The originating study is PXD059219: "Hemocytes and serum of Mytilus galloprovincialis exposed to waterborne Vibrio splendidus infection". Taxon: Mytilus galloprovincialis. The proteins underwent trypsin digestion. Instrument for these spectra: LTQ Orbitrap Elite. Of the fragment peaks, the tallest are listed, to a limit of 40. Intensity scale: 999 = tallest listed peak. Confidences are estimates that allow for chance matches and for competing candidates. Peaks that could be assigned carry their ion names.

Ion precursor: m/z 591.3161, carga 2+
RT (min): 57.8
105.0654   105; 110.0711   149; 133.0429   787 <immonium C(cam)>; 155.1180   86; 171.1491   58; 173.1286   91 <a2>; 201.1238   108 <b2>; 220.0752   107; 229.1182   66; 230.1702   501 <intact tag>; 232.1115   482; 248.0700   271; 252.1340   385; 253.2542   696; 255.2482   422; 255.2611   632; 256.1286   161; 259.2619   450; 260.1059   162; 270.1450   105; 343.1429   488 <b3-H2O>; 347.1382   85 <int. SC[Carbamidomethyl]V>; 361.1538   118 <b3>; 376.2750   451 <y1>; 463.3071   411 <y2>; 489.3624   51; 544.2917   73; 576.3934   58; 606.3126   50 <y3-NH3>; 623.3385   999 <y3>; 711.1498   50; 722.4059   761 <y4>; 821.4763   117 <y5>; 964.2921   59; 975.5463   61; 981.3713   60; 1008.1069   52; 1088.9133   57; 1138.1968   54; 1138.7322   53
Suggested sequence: LSC[Carbamidomethyl]VVC[Carbamidomethyl]SK[TMT6plex]
Estimated confidence: 0.99
Could also be: none in contention
PTMs: carbamidomethylation on C3, carbamidomethylation on C6 and a TMT 6/10/11-plex tag on K8; Explained intensity: 50%; Bonds covered: 6 of 7; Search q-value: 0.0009; Observed mass: 1180.618 Da; Order not fixed by the main ion series: L1-S2